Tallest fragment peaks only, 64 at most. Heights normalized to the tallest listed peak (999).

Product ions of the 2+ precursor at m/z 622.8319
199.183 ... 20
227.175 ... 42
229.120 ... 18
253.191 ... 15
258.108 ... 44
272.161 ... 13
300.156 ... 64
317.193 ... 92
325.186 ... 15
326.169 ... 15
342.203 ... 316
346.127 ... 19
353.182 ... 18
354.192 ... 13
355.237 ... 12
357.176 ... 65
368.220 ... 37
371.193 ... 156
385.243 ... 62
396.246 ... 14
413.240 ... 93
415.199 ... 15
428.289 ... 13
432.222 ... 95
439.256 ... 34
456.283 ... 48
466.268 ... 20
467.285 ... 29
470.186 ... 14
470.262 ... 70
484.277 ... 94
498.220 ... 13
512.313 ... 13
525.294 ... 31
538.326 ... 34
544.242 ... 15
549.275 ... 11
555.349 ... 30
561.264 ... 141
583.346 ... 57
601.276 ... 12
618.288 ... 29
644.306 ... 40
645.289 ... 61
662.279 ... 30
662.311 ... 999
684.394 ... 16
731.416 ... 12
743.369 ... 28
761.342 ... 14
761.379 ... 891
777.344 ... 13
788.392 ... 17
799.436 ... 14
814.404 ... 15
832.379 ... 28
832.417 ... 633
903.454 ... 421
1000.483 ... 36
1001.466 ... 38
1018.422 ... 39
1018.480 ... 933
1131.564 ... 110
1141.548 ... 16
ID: LLDAAVTEDAAR
Estimated probability: 99%
Not ruled out: n/a
PTMs: none
Chemical formula: C52H89N15O20
Monoisotopic mass: 1243.6408 Da
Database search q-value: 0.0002
Neutral mass: 1243.649 Da
Peptide ends: one end was not made by the enzyme
What each peak is:
199.183 ... 20 a(2)
227.175 ... 42 b(2)
229.120 ... 18 internal LD
253.191 ... 15 ?
258.108 ... 44 internal DAA
272.161 ... 13 internal AVT
300.156 ... 64 internal LDA
317.193 ... 92 y(3)
325.186 ... 15 ?
326.169 ... 15 ?
342.203 ... 316 b(3)
346.127 ... 19 internal TED
353.182 ... 18 ?
354.192 ... 13 ?
355.237 ... 12 ?
357.176 ... 65 internal DAAV
368.220 ... 37 ?
371.193 ... 156 internal LDAA
385.243 ... 62 a(4)
396.246 ... 14 ?
413.240 ... 93 b(4)
415.199 ... 15 ?
428.289 ... 13 ?
432.222 ... 95 y(4)
439.256 ... 34 ?
456.283 ... 48 a(5)
466.268 ... 20 b(5)-H2O
467.285 ... 29 ?
470.186 ... 14 ?
470.262 ... 70 ?
484.277 ... 94 b(5)
498.220 ... 13 ?
512.313 ... 13 ?
525.294 ... 31 ?
538.326 ... 34 ?
544.242 ... 15 y(5)-NH3
549.275 ... 11 ?
555.349 ... 30 a(6)
561.264 ... 141 y(5)
583.346 ... 57 b(6)
601.276 ... 12 ?
618.288 ... 29 ?
644.306 ... 40 y(6)-H2O
645.289 ... 61 y(6)-NH3
662.279 ... 30 ?
662.311 ... 999 y(6)
684.394 ... 16 b(7)
731.416 ... 12 ?
743.369 ... 28 y(7)-H2O
761.342 ... 14 ?
761.379 ... 891 y(7)
777.344 ... 13 ?
788.392 ... 17 ?
799.436 ... 14 ?
814.404 ... 15 y(8)-H2O
832.379 ... 28 ?
832.417 ... 633 y(8)
903.454 ... 421 y(9)
1000.483 ... 36 ?
1001.466 ... 38 ?
1018.422 ... 39 ?
1018.480 ... 933 y(10)
1131.564 ... 110 y(11)
1141.548 ... 16 ?

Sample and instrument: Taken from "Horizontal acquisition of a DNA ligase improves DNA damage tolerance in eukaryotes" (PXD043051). The sample derives from Adineta vaga. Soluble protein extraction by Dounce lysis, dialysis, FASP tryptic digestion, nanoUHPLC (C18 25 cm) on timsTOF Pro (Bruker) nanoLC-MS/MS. Cleaved with trypsin. Instrument used: timsTOF Pro.